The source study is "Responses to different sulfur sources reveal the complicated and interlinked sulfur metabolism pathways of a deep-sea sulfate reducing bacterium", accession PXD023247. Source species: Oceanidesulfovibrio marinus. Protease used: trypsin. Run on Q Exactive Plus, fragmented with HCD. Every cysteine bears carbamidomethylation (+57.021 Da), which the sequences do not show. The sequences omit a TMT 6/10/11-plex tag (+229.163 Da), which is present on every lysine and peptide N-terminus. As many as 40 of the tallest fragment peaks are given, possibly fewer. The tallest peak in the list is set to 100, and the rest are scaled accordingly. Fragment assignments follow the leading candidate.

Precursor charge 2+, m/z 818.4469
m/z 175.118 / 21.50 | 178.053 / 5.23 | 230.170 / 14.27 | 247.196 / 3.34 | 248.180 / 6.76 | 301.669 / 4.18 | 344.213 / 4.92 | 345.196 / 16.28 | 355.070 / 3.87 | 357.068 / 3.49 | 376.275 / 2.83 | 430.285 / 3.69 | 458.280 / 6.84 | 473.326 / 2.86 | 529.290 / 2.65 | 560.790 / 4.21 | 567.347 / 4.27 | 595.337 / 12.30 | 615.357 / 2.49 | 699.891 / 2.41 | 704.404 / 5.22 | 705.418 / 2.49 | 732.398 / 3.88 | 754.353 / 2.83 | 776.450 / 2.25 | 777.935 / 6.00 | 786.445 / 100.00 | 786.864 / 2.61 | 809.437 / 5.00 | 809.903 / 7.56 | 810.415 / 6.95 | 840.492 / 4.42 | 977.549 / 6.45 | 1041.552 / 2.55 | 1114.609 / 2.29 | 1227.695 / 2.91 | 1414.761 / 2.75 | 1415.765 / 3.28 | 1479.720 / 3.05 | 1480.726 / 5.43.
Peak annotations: 175.12: y1 +R, 1041.55: y8, 345.20: b1 +D, 458.28: b2 +I, 595.34: b3 +H, 732.40: b4 +H, 560.79: b7 2+ +M[Oxidation]IQ, 840.49: y7-CH4SO, 977.55: y8-CH4SO, 1114.61: y9-CH4SO, 1227.70: y10-CH4SO, 430.29: a2, 567.35: a3, 704.40: a4, 786.45: precursor-CH4SO 2+, 809.44: precursor-H2O 2+, 230.17: tag ion
What it could be:
1) DIHHM[Oxidation]IQIVER (0.99)
Modified residues: oxidation on M5
Chemical formula: C68[13C]4H119N20[15N]O20S
Calculated mass: 1634.8766 Da
Mass error: +1.6 ppm
Intensity explained: 71%
Backbone bonds with an ion: 6 of 10
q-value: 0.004
Taxon: Oceanidesulfovibrio marinus
Precursor neutral mass: 1634.879 Da